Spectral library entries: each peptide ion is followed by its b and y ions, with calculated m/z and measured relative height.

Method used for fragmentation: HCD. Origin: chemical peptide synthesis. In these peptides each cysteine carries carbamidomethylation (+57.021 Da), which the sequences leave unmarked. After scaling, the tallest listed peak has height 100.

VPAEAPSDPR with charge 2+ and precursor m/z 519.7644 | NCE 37
175.119;9.4 <y(1)>
197.128;4.8 <b(2)>
268.166;2.2 <b(3)>
272.172;100.0 <y(2)>
286.145;0.8 <y(5)^2+>
397.208;4.4 <b(4)>
468.245;4.1 <b(5)>
470.230;1.0 <y(9)^2+>
474.231;0.3 <y(4)>
571.283;6.6 <y(5)>
642.321;4.8 <y(6)>
767.357;1.6 <b(8)>
771.363;4.3 <y(7)>
842.400;6.8 <y(8)>
939.453;1.2 <y(9)>

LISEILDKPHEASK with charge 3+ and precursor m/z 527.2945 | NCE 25
147.113;0.5 <y(1)>
227.175;12.4 <b(2)>
234.145;0.5 <y(2)>
305.182;0.6 <y(3)>
314.207;1.1 <b(3)>
334.672;0.5 <y(6)^2+>
398.719;2.5 <y(7)^2+>
434.225;0.4 <y(4)>
443.250;1.6 <b(4)>
456.233;1.3 <y(8)^2+>
512.775;4.5 <y(9)^2+>
556.334;0.6 <b(5)>
569.317;5.8 <y(10)^2+>
571.283;0.2 <y(5)>
573.830;0.1 <b(10)^2+>
633.838;3.7 <y(11)^2+>
638.351;0.2 <b(11)^2+>
668.336;5.3 <y(6)>
669.418;0.1 <b(6)>
673.869;0.1 <b(12)^2+>
677.354;100.0 <y(12)^2+>
717.385;0.5 <b(13)^2+>
733.896;9.6 <y(13)^2+>
784.445;0.5 <b(7)>
796.431;1.1 <y(7)>
911.458;1.1 <y(8)>
1024.542;0.7 <y(9)>
1137.626;0.2 <y(10)>

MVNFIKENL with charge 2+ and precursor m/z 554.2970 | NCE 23
132.102;6.3 <y(1)>
231.116;52.5 <b(2)>
246.145;3.1 <y(2)>
345.159;21.3 <b(3)>
382.221;1.0 <y(6)^2+>
431.728;0.6 <b(7)^2+>
439.243;8.3 <y(7)^2+>
492.228;10.6 <b(4)>
503.282;19.2 <y(4)>
605.312;6.1 <b(5)>
616.366;28.2 <y(5)>
733.407;0.4 <b(6)>
763.435;23.1 <y(6)>
862.449;5.4 <b(7)>
877.478;100.0 <y(7)>

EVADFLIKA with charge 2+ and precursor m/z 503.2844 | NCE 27
218.150;84.8 <y(2)>
229.118;21.6 <b(2)>
296.197;4.9 <y(5)^2+>
300.155;1.9 <b(3)>
331.234;34.9 <y(3)>
353.710;1.0 <y(6)^2+>
389.229;7.0 <y(7)^2+>
415.182;1.6 <b(4)>
438.763;2.3 <y(8)^2+>
444.318;34.8 <y(4)>
562.251;1.4 <b(5)>
591.386;49.5 <y(5)>
675.335;5.1 <b(6)>
706.413;45.0 <y(6)>
777.451;100.0 <y(7)>
788.419;1.7 <b(7)>
876.519;3.4 <y(8)>

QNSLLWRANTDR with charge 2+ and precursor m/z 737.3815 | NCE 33
175.119;100.0 <y(1)>
243.109;11.9 <b(2)>
290.146;3.5 <y(2)>
330.141;9.4 <b(3)>
391.194;3.4 <y(3)>
443.225;6.0 <b(4)>
459.731;1.6 <y(7)^2+>
505.237;4.7 <y(4)>
516.273;3.1 <y(8)^2+>
556.309;3.5 <b(5)>
572.815;4.1 <y(9)^2+>
576.274;17.7 <y(5)>
616.331;5.1 <y(10)^2+>
673.352;6.8 <y(11)^2+>
732.375;1.2 <y(6)>
742.388;1.4 <b(6)>
898.489;4.2 <b(7)>
918.454;1.1 <y(7)>
969.526;1.2 <b(8)>
1031.538;1.2 <y(8)>
1083.569;2.1 <b(9)>
1184.617;2.7 <b(10)>
1299.644;53.8 <b(11)>

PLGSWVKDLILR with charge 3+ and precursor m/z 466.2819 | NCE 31
175.119;17.8 <y(1)>
211.144;13.0 <b(2)>
268.166;6.9 <b(3)>
288.203;9.8 <y(2)>
355.198;9.1 <b(4)>
379.250;13.5 <y(6)^2+>
401.287;18.2 <y(3)>
428.784;5.0 <y(7)^2+>
442.237;4.5 <b(8)^2+>
498.779;1.7 <b(9)^2+>
514.371;45.2 <y(4)>
521.824;16.1 <y(8)^2+>
541.277;12.4 <b(5)>
565.340;13.6 <y(9)^2+>
593.851;81.6 <y(10)^2+>
629.398;100.0 <y(5)>
640.345;4.6 <b(6)>
650.393;75.3 <y(11)^2+>
757.493;79.8 <y(6)>
856.561;30.3 <y(7)>
883.467;1.0 <b(8)>
996.551;0.8 <b(9)>
1042.641;4.1 <y(8)>
1129.673;1.8 <y(9)>
1186.694;1.2 <y(10)>

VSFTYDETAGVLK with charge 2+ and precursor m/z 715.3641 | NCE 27
147.113;8.8 <y(1)>
187.108;26.7 <b(2)>
260.197;18.2 <y(2)>
334.176;5.5 <b(3)>
359.265;2.9 <y(3)>
416.287;13.0 <y(4)>
435.224;15.8 <b(4)>
487.324;11.4 <y(5)>
498.256;5.4 <y(9)^2+>
548.780;6.3 <y(10)^2+>
588.372;16.9 <y(6)>
598.287;2.1 <b(5)>
622.314;20.2 <y(11)^2+>
665.830;2.3 <y(12)^2+>
713.314;1.6 <b(6)>
717.414;21.1 <y(7)>
832.441;71.9 <y(8)>
842.357;0.8 <b(7)>
943.404;0.5 <b(8)>
995.504;100.0 <y(9)>
1014.441;0.5 <b(9)>
1071.463;1.8 <b(10)>
1096.552;79.0 <y(10)>
1170.531;1.0 <b(11)>
1243.620;29.2 <y(11)>
1283.615;0.3 <b(12)>
1330.652;20.4 <y(12)>

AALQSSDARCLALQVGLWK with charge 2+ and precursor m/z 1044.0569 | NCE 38
143.081;9.0 <b(2)>
147.113;39.3 <y(1)>
256.166;21.1 <b(3)>
333.192;100.0 <y(2)>
384.224;5.3 <b(4)>
446.276;12.7 <y(3)>
471.256;3.7 <b(5)>
503.298;44.2 <y(4)>
530.746;12.5 <b(10)^2+>
587.288;14.5 <b(11)^2+>
602.366;18.6 <y(5)>
622.806;28.3 <b(12)^2+>
707.903;5.3 <y(12)^2+>
730.425;5.7 <y(6)>
743.378;4.6 <b(14)^2+>
843.509;3.3 <y(7)>
900.453;12.5 <b(9)>
914.546;4.2 <y(8)>
1060.484;10.3 <b(10)>
1173.568;12.5 <b(11)>
1244.605;40.9 <b(12)>
1357.689;37.7 <b(13)>
1414.799;11.4 <y(12)>
1485.748;22.3 <b(14)>
1641.838;13.2 <b(16)>
1754.922;5.5 <b(17)>